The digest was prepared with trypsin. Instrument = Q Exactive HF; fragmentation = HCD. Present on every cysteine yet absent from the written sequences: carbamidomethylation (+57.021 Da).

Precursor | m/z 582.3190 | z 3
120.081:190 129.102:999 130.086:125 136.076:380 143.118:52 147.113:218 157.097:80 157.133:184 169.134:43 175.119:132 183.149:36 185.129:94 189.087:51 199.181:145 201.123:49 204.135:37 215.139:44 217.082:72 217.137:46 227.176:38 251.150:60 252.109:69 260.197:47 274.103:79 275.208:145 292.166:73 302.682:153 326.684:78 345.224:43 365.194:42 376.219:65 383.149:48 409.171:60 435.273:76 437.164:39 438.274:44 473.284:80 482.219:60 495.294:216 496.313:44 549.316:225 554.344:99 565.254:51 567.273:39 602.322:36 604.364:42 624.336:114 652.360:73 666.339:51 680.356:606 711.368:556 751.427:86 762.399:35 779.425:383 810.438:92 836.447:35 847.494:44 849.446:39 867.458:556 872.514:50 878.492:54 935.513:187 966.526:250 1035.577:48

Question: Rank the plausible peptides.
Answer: ALIHNMVVGVSEGYKK (0.99)

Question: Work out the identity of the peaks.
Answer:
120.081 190 unknown
129.102 999 y1-H2O
130.086 125 y1-NH3
136.076 380 immonium Y
143.118 52 unknown
147.113 218 y1
157.097 80 int(VG)
157.133 184 a2
169.134 43 unknown
175.119 132 unknown
183.149 36 unknown
185.129 94 b2
189.087 51 int(SE-CO)
199.181 145 int(LI-CO)
201.123 49 unknown
204.135 37 unknown
215.139 44 unknown
217.082 72 int(SE)
217.137 46 unknown
227.176 38 int(LI)
251.150 60 int(IH)
252.109 69 int(HN)
260.197 47 unknown
274.103 79 int(SEG)
275.208 145 y2
292.166 73 int(YK)
302.682 153 unknown
326.684 78 unknown
345.224 43 unknown
365.194 42 int(IHN)
376.219 65 unknown
383.149 48 int(HNM)
409.171 60 unknown
435.273 76 b4
437.164 39 int(SEGY)
438.274 44 y3
473.284 80 unknown
482.219 60 int(HNMV)
495.294 216 y4
496.313 44 unknown
549.316 225 b5
554.344 99 unknown
565.254 51 unknown
567.273 39 unknown
602.322 36 unknown
604.364 42 unknown
624.336 114 y5
652.360 73 a6
666.339 51 unknown
680.356 606 b6
711.368 556 y6
751.427 86 a7
762.399 35 b7-NH3
779.425 383 b7
810.438 92 y7
836.447 35 unknown
847.494 44 unknown
849.446 39 y8-H2O
867.458 556 y8
872.514 50 unknown
878.492 54 b8
935.513 187 b9
966.526 250 y9
1035.577 48 unknown

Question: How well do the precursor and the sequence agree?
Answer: The m/z calculates to 582.3187, so the error is +0.6 ppm.

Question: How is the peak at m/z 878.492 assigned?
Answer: What appears at m/z 878.492 is b8, namely the first 8 residues (ALIHNMVV), charge 1+.